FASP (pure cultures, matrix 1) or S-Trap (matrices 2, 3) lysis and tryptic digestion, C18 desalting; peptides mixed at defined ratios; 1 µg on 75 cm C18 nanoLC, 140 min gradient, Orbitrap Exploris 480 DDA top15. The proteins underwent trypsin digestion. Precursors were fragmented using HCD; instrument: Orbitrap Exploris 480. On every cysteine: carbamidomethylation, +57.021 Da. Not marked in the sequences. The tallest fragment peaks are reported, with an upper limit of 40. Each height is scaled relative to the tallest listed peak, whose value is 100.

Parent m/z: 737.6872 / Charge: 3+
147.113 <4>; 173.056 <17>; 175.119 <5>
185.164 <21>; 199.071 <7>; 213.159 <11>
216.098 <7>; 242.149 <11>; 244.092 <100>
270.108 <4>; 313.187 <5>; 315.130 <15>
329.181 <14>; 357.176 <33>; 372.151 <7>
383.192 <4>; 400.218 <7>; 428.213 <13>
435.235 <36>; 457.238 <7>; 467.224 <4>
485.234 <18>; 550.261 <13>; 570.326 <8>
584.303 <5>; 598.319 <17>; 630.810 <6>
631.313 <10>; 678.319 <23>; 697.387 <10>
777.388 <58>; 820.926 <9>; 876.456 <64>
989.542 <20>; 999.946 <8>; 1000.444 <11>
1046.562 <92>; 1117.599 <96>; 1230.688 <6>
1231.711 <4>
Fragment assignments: {"y1": 147.113, "y10++": 631.313, "y16++": 999.946, "b2": 213.159, "a2": 185.164, "y16++ isotope": 1000.444}
First choice: IVENFMESGNRPEWMIMK
Confidence in the match: 60%
Measured neutral mass: 2210.040 Da
Probably mixed in: DGAIAGLVVQDPYR, charge 2, m/z 737.39; its peaks: b2 173.056, y1 175.119, b3 244.092, b4 357.176, b5 428.213, y3 435.235, b6 485.234, y4 550.261, b7 598.319, y5 678.319, b8 697.387, y6 777.388, y7 876.456, y8 989.542, y9 1046.562, y10 1117.599, y11 1230.688